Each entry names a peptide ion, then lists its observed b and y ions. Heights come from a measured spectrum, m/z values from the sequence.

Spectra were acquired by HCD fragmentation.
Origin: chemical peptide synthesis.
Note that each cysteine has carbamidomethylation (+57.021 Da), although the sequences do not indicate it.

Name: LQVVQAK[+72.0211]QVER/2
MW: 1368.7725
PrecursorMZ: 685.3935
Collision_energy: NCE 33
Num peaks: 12
175.119 31 y1
242.150 100 b2
304.162 6 y2
341.218 29 b3
403.230 5 y3
440.287 3 b4
531.289 10 y4
731.405 20 y5
802.442 41 y6
930.500 64 y7
1029.569 70 y8
1128.637 75 y9

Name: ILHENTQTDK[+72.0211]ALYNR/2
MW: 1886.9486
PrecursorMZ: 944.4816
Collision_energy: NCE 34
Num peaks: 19
175.119 31 y1
227.175 4 b2
289.162 10 y2
364.234 73 b3
452.225 19 y3
493.277 18 b4
565.309 15 y4
607.320 8 b5
636.346 18 y5
831.398 66 y13^2
836.462 67 y6
887.940 10 y14^2
951.489 18 y7
1052.537 24 y8
1180.596 33 y9
1281.643 40 y10
1395.686 100 y11
1524.729 85 y12
1661.788 12 y13

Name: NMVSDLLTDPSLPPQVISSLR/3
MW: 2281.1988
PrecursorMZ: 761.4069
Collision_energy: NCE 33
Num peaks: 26
175.119 12 y1
246.091 16 b2
288.203 1 y2
345.159 14 b3
375.235 2 y3
432.191 2 b4
450.269 23 y8^2
462.267 8 y4
498.795 100 y9^2
547.218 5 b5
555.338 1 y10^2
575.351 12 y5
647.380 1 y12^2
660.302 9 b6
674.420 13 y6
773.386 7 b7
802.478 9 y7
874.434 6 b8
899.531 42 y8
989.461 4 b9
996.584 95 y9
1109.668 3 y10
1173.546 1 b11
1196.700 2 y11
1293.753 12 y12
1408.779 2 y13

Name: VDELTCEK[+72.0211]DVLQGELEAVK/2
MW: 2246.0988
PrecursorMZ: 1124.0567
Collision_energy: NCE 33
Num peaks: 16
147.113 35 y1
215.103 64 b2
246.181 18 y2
317.218 30 y3
344.145 98 b3
446.261 37 y4
457.229 24 b4
558.277 26 b5
559.345 28 y5
745.409 100 y7
873.468 37 y8
986.552 93 y9
1085.620 40 y10
1200.647 71 y11
1400.763 50 y12
1529.806 24 y13

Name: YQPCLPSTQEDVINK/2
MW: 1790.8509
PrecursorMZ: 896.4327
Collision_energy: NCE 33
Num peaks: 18
147.113 14 y1
261.156 19 y2
292.129 26 b2
374.240 11 y3
473.308 7 y4
565.788 9 y10^2
588.335 11 y5
702.345 2 y12^2
717.378 4 y6
750.872 9 y13^2
845.436 4 y7
946.484 6 y8
1033.516 7 y9
1130.569 100 y10
1243.653 22 y11
1403.683 6 y12
1418.626 4 b12
1500.736 28 y13

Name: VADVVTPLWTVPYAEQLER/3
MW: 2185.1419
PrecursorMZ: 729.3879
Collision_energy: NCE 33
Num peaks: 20
171.113 12 b2
175.119 10 y1
286.140 18 b3
304.162 2 y2
385.208 8 b4
417.246 1 y3
484.277 3 b5
503.254 13 y8^2
545.304 5 y4
585.324 6 b6
682.377 3 b7
745.384 16 y6
795.461 4 b8
908.447 11 y7
981.540 2 b9
1005.500 100 y8
1082.588 2 b10
1104.568 7 y9
1205.616 7 y10
1391.695 3 y11

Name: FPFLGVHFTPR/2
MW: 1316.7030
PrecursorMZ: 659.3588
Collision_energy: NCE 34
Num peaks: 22
175.119 21 y1
245.128 100 b2
272.172 14 y2
329.177 11 y5^2
373.219 9 y3
378.711 2 y6^2
392.197 19 b3
407.222 7 y7^2
463.764 16 y8^2
505.281 4 b4
520.288 22 y4
537.298 12 y9^2
562.302 2 b5
585.825 33 y10^2
657.347 48 y5
756.415 11 y6
798.430 3 b7
813.437 89 y7
926.521 53 y8
945.498 2 b8
1073.589 57 y9
1170.642 8 y10

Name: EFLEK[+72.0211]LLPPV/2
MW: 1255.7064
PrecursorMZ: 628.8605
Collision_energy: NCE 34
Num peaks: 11
118.086 1 y1
215.139 62 y2
277.118 5 b2
312.192 100 y3
360.184 1 b5^2
390.202 6 b3
425.276 1 y4
519.245 4 b4
719.361 7 b5
832.445 6 b6
945.529 1 b7

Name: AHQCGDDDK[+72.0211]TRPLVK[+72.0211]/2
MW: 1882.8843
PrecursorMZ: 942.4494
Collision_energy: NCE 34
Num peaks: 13
110.071 14 imm H
209.103 100 b2
219.134 7 y1
318.202 9 y2
337.162 34 b3
528.339 12 y4
554.214 7 b5
785.488 8 y6
985.604 20 y7
1100.631 16 y8
1215.658 15 y9
1330.685 4 y10
1387.706 22 y11